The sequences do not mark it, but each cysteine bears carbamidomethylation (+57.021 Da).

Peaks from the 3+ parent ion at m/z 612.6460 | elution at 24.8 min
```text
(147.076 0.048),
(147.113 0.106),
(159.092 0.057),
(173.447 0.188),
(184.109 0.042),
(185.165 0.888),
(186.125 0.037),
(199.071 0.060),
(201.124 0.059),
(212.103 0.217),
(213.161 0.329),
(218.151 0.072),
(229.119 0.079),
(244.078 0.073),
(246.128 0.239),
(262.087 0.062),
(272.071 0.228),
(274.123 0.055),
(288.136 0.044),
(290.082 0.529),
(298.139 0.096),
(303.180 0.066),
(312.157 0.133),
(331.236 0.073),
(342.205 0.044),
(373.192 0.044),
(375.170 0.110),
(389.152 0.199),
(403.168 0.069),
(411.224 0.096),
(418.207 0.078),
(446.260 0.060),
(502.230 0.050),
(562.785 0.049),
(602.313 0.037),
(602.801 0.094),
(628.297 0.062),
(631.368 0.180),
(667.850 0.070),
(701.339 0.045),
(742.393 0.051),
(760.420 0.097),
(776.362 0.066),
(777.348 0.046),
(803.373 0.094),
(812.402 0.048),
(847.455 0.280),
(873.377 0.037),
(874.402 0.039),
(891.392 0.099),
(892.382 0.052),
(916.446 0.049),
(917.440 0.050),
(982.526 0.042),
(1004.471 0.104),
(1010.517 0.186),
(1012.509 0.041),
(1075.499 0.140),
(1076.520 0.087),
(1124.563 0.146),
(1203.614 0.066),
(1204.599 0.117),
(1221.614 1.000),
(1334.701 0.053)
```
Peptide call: IVECIPNYSEGKDLAK (99%)
Elemental formula: C80H130N20O27S; Mass error: +1.5 ppm; Share of listed intensity explained: 72%; Bond coverage: 12 of 15; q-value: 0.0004
Peak labels:
* 147.113 = y1
* 184.109 = PN-CO internal
* 185.165 = a2
* 186.125 = GK internal
* 201.124 = y2-NH3
* 212.103 = PN internal
* 213.161 = b2
* 218.151 = y2
* 229.119 = VE internal
* 246.128 = CI-CO internal
* 262.087 = EC-CO internal
* 272.071 = EC-H2O internal
* 274.123 = CI internal
* 290.082 = EC internal
* 331.236 = y3
* 342.205 = b3
* 375.170 = PNY internal
* 389.152 = VEC internal
* 403.168 = ECI internal
* 446.260 = y4
* 502.230 = b4
* 562.785 = y10++
* 602.313 = y11-H2O++
* 602.801 = y11-NH3++
* 667.850 = y12++
* 760.420 = y7
* 847.455 = y8
* 1010.517 = y9
* 1076.520 = b9
* 1124.563 = y10
* 1203.614 = y11-H2O
* 1204.599 = y11-NH3
* 1221.614 = y11
* 1334.701 = y12

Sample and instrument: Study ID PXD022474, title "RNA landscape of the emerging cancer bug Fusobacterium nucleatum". Sample origin: Fusobacterium nucleatum subsp. nucleatum ATCC 23726. The sample: strain: ATCC 23726. Protein digestion was performed with trypsin. Peptides were fragmented with HCD and the spectra were recorded on Orbitrap Fusion.